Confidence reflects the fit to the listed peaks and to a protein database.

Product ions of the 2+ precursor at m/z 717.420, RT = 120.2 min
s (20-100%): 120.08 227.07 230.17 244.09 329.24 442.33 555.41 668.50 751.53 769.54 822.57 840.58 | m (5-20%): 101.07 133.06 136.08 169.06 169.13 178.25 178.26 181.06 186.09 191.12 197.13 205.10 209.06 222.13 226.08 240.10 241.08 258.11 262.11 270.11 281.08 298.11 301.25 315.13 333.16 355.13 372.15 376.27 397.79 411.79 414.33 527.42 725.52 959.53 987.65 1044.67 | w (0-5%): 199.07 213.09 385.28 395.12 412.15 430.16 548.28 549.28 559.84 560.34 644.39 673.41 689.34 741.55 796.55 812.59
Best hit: [+229.1629]-VIILTAFGQEN, firm, 99%
Mods: a TMT 6/10/11-plex tag on the N-terminus
Formula: C63[13C]4H109N14[15N]O19
Calculated mass: 1432.8129 Da
Protein: Stage 0 sporulation protein A homolog (Dhaf_3481, B8FQ38)
Protein's organism: Desulfitobacterium hafniense
Termini: one end was not made by the enzyme
Residues whose order the peaks leave open: none
Labelled peaks: 555.41 b3; 442.33 b2; 668.50 b4; 769.54 b5; 120.08 Imm-F; 751.53 b5-H2O; 329.24 b1; 822.57 b6-H2O; 230.17 intact tag; 840.58 b6; 244.09 y2-H2O; 133.06 y1; 301.25 a1; 186.09 int. GQ; 414.33 a2; 205.10 int. FG; 527.42 a3; 987.65 b7; 372.15 y3-H2O; 1044.67 b8; 258.11 int. QE; 333.16 int. FGQ; 315.13 int. GQE; 240.10 int. QE-H2O; 101.07 Imm-Q; 262.11 y2; 430.16 y4-NH3; 812.59 a6; 741.55 a5

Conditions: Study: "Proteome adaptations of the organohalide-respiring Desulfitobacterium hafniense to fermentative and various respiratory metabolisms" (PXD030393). Organism of origin: Desulfitobacterium hafniense DCB-2. Conditions of this sample: strain: DCB-2; material: cells; extract: OFF-Gel peptide fraction; fraction: 01. Proteins were digested with trypsin. Instrument and fragmentation method: Orbitrap Fusion Lumos, HCD.